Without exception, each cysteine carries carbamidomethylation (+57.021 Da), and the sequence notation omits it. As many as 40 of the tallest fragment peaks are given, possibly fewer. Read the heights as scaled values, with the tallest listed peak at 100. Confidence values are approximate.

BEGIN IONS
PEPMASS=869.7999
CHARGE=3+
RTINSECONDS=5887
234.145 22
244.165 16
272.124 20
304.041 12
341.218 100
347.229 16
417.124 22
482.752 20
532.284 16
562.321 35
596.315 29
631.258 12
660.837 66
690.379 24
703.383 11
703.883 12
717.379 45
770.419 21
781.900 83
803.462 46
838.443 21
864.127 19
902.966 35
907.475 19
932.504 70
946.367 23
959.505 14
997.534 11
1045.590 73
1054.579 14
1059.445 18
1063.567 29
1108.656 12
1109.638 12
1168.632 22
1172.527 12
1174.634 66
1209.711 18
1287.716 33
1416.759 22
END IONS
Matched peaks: 234.145 is y2+ +SK; 347.229 is y3+ +L; 562.321 is y5+ +SQ; 690.379 is y6+ +Q; 803.462 is y7+ +L; 932.504 is y8+ +E; 1045.590 is y9+ +I; 1174.634 is y10+ +E; 1287.716 is y11+ +L; 1416.759 is y12+ +E; 997.534 is y17++; 1168.632 is y20++ +TQL; 272.124 is b2+ +[+43.0058]-EV; 770.419 is b6+; 907.475 is b7+ +H; 482.752 is b8++ +G; 1063.567 is b9+ +V; 532.284 is b9++; 596.315 is b10++ +Q; 660.837 is b11++ +E; 717.379 is b12++ +L; 781.900 is b13++ +E; 838.443 is b14++ +I; 902.966 is b15++ +E; 959.505 is b16++ +L; 864.127 is parent-NH3+++
Peptide candidates:
* [+43.0058]-EVTQLRHGVQELEIELQSQLSK - 99%
Modifications: carbamylation on the N-terminus | Molecular formula: C111H187N33O39 | Mass error: +4.4 ppm | Bond coverage: 16 of 21 | Protein: Keratin, type I cytoskeletal 9 (KRT9, P35527) | Species: Homo sapiens

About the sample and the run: The sample was prepared from Homo sapiens. The sample: strain: U2OS; extract: His10-SUMO-2 conjugate purification (denaturing). Cleavage enzyme: trypsin. The data were collected using HCD fragmentation.